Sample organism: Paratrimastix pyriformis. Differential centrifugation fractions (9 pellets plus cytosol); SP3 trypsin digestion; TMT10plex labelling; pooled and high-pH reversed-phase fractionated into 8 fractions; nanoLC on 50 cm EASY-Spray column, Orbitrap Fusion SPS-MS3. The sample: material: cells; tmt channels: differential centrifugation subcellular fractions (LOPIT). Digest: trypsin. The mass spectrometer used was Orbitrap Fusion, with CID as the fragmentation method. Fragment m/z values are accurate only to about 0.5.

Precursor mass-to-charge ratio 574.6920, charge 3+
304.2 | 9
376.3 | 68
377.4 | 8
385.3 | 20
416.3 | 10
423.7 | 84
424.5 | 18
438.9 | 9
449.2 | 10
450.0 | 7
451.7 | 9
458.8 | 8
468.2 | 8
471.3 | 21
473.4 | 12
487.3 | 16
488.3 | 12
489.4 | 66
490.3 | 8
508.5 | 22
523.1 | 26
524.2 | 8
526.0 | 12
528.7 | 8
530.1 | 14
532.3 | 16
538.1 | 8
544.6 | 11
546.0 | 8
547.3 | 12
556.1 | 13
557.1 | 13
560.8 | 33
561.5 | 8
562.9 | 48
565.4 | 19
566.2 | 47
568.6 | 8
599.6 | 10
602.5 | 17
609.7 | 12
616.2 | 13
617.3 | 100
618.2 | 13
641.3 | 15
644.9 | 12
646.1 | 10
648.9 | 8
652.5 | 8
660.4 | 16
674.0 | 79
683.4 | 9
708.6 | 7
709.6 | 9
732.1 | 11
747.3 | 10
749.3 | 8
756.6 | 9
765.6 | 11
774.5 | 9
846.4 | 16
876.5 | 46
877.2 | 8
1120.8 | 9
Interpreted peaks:
376.3	y1 +K[TMT6plex]
489.4	y2 +I
602.5	y3 +L
423.7	y5(2+) +PF
538.1	y7(2+) +VE
876.5	b6
438.9	b6(2+)
487.3	b7(2+) +P
1120.8	b8 +F
560.8	b8(2+)
617.3	b9(2+) +L
674.0	b10(2+) +I
377.4	y1 iso1
490.3	y2 iso1
Putative peptide: [TMT6plex]-AALYVEPFLIK[TMT6plex] [99%]
Molecular formula: C79[13C]8H138N14[15N]2O19; Monoisotopic mass: 1721.0533 Da; Precursor error: +0.5 ppm; Bonds covered: 6 of 10; Organism: Paratrimastix pyriformis